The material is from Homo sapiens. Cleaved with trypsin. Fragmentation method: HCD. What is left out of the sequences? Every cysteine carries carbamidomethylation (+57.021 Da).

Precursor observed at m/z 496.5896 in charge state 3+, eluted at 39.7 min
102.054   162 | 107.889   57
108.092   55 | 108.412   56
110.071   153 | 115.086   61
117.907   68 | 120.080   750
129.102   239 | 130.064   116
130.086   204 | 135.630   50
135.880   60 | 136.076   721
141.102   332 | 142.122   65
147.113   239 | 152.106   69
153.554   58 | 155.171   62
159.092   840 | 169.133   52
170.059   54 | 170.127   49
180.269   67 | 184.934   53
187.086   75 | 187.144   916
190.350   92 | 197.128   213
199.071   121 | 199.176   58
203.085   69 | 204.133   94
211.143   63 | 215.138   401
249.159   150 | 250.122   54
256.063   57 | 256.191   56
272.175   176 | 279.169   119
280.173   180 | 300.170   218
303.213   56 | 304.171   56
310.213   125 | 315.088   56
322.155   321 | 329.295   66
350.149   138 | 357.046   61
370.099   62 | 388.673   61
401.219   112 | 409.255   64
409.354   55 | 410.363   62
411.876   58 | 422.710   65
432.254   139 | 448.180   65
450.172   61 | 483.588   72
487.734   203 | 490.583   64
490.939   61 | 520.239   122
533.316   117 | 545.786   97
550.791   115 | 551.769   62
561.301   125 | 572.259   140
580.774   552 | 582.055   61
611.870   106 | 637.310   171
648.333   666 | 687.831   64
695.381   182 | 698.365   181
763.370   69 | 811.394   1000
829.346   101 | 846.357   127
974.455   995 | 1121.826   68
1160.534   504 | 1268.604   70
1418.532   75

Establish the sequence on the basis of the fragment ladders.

The precursor at m/z 496.5896 with charge 3+ has a neutral mass of 1486.747 Da.

y-ion series, C-terminus onward, starting at 19.018 (water plus a proton):
y1 147.113: +128.095 = K
y2 303.213: +156.100 = R
y3 432.254: +129.041 = E
y4 561.301: +129.047 = E
y5 648.333: +87.032 = S
y6 811.394: +163.061 = Y
y7 974.455: +163.061 = Y
y8 1160.534: +186.079 = W
From the last y ion to the whole peptide (MH+): 327.22 = residues left unassigned

Reading, N- to C-terminus: (327.22 Da)WYYSEERK (unresolved stretches are given as masses).

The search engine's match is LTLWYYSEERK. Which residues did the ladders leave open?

LTL accounts for the 327.22 gap (calc. 327.216).
Whole peptide: calculated 1486.746 Da, measured 1486.747.

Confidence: 99%
Marked peaks: 102.054 = imm(E), 129.102 = y1-H2O, 130.086 = y1-NH3, 136.076 = imm(Y), 147.113 = y1, 159.092 = imm(W), 187.144 = a2, 197.128 = b2-H2O, 215.138 = b2, 272.175 = internal LW-CO, 300.170 = internal LW, 303.213 = y2, 310.213 = b3-H2O, 322.155 = internal WY-CO, 350.149 = internal WY, 401.219 = internal TLW, 432.254 = y3, 487.734 = y7++, 490.583 = p-H2O+++, 561.301 = y4, 572.259 = y8-NH3++, 580.774 = y8++, 637.310 = y9++, 648.333 = y5, 687.831 = y10++, 811.394 = y6, 974.455 = y7, 1160.534 = y8